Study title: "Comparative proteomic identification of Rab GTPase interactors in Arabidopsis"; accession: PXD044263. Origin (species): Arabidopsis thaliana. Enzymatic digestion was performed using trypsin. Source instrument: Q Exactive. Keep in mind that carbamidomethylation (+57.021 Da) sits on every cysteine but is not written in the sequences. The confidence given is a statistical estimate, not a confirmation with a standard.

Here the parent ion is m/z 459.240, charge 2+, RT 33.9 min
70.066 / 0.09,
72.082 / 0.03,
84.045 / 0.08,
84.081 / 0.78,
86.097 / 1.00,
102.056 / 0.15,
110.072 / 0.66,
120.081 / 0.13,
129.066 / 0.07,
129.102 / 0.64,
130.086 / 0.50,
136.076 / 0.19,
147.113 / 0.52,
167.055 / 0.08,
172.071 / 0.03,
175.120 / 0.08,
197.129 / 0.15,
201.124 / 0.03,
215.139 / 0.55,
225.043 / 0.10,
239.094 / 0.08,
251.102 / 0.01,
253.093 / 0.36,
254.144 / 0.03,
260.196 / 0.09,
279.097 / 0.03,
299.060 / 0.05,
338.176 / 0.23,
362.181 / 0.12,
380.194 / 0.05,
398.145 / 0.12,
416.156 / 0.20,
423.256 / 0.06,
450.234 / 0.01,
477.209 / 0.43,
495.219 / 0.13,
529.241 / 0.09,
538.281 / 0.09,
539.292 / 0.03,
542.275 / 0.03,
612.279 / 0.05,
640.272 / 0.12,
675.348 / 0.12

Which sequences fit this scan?
EIHDYLK - 0.99

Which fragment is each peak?
84.045: imm E-18 | 84.081: imm K-17 | 86.097: imm L/I | 102.056: a1 | 110.072: imm H | 129.102: y1-18 | 130.086: y1-17 | 136.076: imm Y | 147.113: y1 | 215.139: a2 | 251.102: internal-DY-28 | 253.093: internal-HD | 260.196: y2 | 279.097: internal-DY | 338.176: y5(2+) | 362.181: b3-18 | 380.194: b3 | 416.156: internal-HDY | 423.256: y3 | 450.234: p-18(2+) | 477.209: b4-18 | 495.219: b4 | 529.241: internal-IHDY | 538.281: y4 | 640.272: b5-18 | 675.348: y5